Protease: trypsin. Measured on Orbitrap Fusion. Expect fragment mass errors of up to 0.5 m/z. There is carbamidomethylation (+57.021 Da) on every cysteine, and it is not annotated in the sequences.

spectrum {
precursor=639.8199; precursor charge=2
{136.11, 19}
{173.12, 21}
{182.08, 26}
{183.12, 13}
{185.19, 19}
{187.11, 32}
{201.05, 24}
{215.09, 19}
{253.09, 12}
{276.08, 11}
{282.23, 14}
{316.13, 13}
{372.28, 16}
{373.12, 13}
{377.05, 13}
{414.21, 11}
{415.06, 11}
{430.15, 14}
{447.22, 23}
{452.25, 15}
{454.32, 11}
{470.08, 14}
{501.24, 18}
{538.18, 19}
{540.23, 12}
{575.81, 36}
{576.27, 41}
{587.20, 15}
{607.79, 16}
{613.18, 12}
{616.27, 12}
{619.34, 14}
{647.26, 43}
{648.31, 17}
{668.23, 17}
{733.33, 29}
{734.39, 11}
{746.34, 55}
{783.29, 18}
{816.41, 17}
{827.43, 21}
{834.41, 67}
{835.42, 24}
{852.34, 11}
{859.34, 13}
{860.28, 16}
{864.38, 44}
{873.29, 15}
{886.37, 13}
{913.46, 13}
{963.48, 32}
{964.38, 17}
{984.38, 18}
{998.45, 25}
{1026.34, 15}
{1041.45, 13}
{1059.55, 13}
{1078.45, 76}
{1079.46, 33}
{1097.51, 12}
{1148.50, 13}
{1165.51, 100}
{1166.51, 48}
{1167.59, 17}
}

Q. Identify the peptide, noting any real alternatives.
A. ISDETNRPIAY, probability 99%

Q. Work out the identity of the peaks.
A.
Imm-Y 136.11
a2 173.12
y1 182.08
b2 201.05
y2 253.09
b3 316.13
y5 619.34
y6 733.33
y6 iso1 734.39
b7 or y7-H2O 816.41
y7 834.41
y7 iso1 835.42
b8 913.46
y8 963.48
y8 iso1 964.38
a9 998.45
b9 1026.34
y9 1078.45
y9 iso1 1079.46
b10 1097.51
y10-NH3 1148.50
y10 1165.51
y10 iso1 1166.51

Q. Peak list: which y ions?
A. y1, y2, y5, y6, y7, y8, y9 and y10.

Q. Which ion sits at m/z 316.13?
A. m/z 316.13 is labelled b3, which refers to the first 3 residues (ISD), charge 1+.